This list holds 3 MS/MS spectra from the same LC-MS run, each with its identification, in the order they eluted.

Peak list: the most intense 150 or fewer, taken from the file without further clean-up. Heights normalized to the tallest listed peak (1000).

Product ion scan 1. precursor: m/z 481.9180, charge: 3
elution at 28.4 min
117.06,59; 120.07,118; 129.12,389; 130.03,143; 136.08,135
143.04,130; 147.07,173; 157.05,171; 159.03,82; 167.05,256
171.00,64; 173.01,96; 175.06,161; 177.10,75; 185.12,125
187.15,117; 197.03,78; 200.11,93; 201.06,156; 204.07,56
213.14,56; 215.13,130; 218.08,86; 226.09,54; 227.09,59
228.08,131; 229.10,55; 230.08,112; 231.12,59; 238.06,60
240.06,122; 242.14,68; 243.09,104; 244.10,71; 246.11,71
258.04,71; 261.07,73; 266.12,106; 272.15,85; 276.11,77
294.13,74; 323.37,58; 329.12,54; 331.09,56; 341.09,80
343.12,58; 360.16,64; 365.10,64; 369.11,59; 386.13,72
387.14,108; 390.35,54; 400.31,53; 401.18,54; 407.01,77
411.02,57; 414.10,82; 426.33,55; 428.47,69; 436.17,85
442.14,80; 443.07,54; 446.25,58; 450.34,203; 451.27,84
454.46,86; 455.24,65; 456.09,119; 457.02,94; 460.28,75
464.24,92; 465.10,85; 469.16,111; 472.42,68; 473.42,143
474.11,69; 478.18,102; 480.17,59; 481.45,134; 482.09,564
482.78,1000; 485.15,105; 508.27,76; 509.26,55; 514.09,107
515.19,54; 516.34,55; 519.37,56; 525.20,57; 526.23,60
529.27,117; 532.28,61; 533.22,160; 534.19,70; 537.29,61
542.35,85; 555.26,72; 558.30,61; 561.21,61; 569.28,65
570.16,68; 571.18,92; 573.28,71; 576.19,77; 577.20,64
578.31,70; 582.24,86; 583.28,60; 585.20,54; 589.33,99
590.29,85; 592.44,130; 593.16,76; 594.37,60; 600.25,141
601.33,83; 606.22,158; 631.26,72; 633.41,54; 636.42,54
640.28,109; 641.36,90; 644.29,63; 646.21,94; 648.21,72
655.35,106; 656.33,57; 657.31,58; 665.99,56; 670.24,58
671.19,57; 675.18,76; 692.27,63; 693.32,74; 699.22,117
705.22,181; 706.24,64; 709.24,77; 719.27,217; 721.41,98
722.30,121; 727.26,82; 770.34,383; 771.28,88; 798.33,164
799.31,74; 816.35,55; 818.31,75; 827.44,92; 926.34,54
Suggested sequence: RPISADSAIM[Oxidation]NPR - 0.85
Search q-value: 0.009
Measured neutral mass: 1442.732 Da
Peak annotations: 175.06 [y1], 272.15 [y2], 386.13 [y3], 533.22 [y4], 646.21 [y5], 460.28 [y8^2], 644.29 [y12^2], 525.20 [b5], 640.28 [b6], 727.26 [b7], 798.33 [b8], 456.09 [b9^2], 157.05 [y1-H2O], 129.12 [a1], 534.19 [y4 isotope], 799.31 [b8 isotope]

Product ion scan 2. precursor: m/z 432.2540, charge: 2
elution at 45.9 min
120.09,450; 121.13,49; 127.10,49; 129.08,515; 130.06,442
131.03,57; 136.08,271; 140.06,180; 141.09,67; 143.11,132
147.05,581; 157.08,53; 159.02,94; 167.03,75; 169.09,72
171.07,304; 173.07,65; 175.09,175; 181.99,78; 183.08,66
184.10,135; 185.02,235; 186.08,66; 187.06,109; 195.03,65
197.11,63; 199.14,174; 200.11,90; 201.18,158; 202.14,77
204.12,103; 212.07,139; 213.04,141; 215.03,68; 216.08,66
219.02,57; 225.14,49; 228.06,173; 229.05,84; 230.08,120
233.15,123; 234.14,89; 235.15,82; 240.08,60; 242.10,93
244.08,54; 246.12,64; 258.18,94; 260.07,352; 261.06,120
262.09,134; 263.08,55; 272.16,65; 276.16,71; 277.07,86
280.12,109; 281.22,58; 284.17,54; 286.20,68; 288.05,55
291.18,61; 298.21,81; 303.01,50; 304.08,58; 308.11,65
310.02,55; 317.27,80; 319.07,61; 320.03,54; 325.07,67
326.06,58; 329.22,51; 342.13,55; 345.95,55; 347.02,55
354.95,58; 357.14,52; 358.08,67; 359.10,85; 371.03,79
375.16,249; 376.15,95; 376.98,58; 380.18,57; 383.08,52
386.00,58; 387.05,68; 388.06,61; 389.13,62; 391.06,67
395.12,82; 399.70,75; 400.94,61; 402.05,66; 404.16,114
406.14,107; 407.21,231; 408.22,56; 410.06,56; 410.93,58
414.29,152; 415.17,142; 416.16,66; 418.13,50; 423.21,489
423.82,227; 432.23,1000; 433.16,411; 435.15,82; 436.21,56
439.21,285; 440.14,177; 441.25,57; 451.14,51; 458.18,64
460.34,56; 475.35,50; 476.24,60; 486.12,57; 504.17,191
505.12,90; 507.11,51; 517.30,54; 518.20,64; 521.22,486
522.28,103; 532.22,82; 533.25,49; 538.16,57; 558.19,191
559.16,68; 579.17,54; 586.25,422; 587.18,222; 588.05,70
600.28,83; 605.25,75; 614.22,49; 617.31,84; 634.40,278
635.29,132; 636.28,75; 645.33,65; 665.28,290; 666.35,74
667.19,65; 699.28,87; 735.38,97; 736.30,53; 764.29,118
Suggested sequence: QTINFLK - 0.95
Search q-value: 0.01
Measured neutral mass: 862.493 Da
Peak annotations: 147.05 [y1], 260.07 [y2], 407.21 [y3], 521.22 [y4], 634.40 [y5], 735.38 [y6], 230.08 [b2], 129.08 [y1-H2O], 242.10 [y2-H2O], 212.07 [b2-H2O], 213.04 [b2-NH3], 439.21 [b4-H2O], 586.25 [b5-H2O], 423.21 [precursor-H2O^2], 120.09 [immonium F], 408.22 [y3 isotope], 522.28 [y4 isotope], 635.29 [y5 isotope], 736.30 [y6 isotope]

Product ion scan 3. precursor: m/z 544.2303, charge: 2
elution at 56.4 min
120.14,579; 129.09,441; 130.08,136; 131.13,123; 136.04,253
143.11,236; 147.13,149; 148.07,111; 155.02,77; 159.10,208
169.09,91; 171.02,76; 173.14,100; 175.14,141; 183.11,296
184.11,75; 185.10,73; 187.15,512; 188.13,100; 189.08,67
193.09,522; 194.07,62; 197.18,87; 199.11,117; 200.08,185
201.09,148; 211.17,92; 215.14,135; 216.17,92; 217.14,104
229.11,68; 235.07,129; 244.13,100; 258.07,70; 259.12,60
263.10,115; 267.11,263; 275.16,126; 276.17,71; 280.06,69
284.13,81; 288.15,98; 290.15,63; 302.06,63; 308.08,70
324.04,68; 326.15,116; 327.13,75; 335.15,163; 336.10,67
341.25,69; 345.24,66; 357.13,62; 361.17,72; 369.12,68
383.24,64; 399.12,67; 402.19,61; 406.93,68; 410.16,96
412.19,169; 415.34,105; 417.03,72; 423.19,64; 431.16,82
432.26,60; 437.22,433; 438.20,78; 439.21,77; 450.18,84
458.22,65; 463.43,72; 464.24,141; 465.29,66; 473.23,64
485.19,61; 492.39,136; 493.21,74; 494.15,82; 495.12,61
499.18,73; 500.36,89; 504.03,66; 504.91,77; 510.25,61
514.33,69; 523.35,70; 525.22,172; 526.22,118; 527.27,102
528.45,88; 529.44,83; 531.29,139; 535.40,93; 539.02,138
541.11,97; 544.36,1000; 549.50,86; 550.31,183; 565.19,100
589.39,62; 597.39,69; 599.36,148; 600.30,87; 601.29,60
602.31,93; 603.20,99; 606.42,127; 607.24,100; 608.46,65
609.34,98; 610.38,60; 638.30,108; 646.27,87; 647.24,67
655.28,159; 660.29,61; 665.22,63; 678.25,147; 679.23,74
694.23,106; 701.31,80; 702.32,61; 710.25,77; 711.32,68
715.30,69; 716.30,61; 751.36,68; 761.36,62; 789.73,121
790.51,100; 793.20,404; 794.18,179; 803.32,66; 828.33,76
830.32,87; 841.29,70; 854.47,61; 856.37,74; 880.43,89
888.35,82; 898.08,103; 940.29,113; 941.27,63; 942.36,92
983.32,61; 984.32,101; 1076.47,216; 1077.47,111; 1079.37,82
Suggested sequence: FFDIDDC[Carbamidomethyl]R - 0.90
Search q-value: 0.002
Measured neutral mass: 1086.446 Da
Peak annotations: 175.14 [y1], 335.15 [y2], 450.18 [y3], 565.19 [y4], 678.25 [y5], 793.20 [y6], 940.29 [y7], 410.16 [b3], 523.35 [b4], 638.30 [b5], 267.11 [a2], 535.40 [precursor-H2O^2], 679.23 [y5 isotope], 794.18 [y6 isotope], 941.27 [y7 isotope]

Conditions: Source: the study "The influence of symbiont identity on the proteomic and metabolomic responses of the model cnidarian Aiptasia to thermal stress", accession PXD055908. The sample was taken from Exaiptasia diaphana. Experimental condition: material: host tissue fraction (symbionts removed). Enzyme: trypsin. Fragment spectra were generated by HCD and measured on Orbitrap Fusion Lumos. Expect fragment mass errors of up to 0.5 m/z.